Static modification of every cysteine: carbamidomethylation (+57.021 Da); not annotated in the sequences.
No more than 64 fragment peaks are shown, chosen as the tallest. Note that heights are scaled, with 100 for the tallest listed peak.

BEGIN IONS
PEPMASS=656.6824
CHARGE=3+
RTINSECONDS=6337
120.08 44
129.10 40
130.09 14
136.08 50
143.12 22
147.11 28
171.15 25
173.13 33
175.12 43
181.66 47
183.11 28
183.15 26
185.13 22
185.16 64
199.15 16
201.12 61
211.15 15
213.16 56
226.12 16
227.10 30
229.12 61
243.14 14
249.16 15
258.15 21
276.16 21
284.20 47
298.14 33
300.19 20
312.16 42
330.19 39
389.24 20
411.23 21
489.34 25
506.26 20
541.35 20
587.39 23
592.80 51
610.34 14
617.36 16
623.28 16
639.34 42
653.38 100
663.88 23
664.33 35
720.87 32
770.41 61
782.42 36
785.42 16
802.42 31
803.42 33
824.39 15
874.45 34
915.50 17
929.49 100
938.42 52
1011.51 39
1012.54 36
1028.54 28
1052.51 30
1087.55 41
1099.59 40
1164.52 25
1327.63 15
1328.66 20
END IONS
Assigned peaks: {"y1 +K": 147.11, "y2 +E": 276.16, "y3 +L": 389.24, "y5 +ID": 617.36, "y7 +AD": 803.42, "y8 +A": 874.45, "y9 +H": 1011.51, "y9^2": 506.26, "y12^2 +STQ": 664.33, "y13^2 +I": 720.87, "y14^2 +V": 770.41, "b2 +LD": 229.12, "y1-H2O": 129.10, "y1-NH3": 130.09, "y2-H2O": 258.15, "b3-H2O": 312.16, "b4-H2O": 411.23, "a2": 201.12, "int(TVV)": 300.19}
Possible sequences:
1. LDTVVISTQHAADIDLEK (confidence 99%)
Elemental formula: C85H142N22O31
Share of listed intensity explained: 29%
Bond coverage: 11 of 17
From protein: S-adenosylmethionine synthase (metK, P9WGV1)
Position in protein: 196-213
Measured neutral mass: 1967.025 Da
Probably co-isolated: VLAVFEPAGPGVR [z=2] - y1 175.12, b2 213.16, b3 284.20, y7 653.38, y8 782.42, y9 929.49, y11 1099.59

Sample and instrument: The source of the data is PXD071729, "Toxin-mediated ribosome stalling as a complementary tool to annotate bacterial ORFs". Organism(s): Mycobacterium tuberculosis H37Rv. Proteolytic enzyme: trypsin. For these measurements the instrument was Orbitrap Eclipse.